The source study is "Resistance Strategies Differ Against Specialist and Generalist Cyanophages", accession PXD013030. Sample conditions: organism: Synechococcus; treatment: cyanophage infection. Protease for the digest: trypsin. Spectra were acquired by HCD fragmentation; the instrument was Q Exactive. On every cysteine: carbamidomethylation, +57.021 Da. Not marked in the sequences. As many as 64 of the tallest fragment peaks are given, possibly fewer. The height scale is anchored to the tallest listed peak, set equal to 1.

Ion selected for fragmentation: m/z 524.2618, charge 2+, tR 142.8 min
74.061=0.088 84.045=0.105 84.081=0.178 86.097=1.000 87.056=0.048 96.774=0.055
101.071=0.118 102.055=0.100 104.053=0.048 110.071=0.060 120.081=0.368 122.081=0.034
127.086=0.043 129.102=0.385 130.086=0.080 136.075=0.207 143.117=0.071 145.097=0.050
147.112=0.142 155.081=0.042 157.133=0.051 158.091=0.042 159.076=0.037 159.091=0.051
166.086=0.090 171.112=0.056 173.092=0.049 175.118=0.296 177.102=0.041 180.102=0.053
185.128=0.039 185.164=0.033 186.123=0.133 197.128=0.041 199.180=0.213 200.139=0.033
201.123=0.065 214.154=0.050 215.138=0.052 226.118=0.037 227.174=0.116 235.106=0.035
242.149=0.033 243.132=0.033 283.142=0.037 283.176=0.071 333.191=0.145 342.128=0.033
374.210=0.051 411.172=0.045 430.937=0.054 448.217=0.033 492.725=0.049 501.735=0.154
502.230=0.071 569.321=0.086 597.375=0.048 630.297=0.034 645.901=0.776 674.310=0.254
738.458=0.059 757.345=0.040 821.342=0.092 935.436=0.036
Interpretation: LLM(+15.99)PEDWK (near certain)
PTMs: oxidation on M3; Theoretical neutral mass: 1046.5107 Da; Precursor mass error: -1.5 ppm; Share of listed intensity explained: 44%; Bonds covered: 5 of 7; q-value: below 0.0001; Neutral mass: 1046.509 Da; Residues whose order the peaks leave open: P4-E5
Ion assignments:
147.112 y1
333.191 y2
448.217 y3
674.310 y5
821.342 y6
411.172 y6++
227.174 b2
374.210 b3
129.102 y1-H2O
130.086 y1-NH3
757.345 y6-CH4SO
199.180 a2
342.128 int(PED)
84.045 immonium E-H2O
84.081 immonium K-NH3
86.097 immonium L/I
102.055 immonium E
104.053 immonium M
159.091 immonium W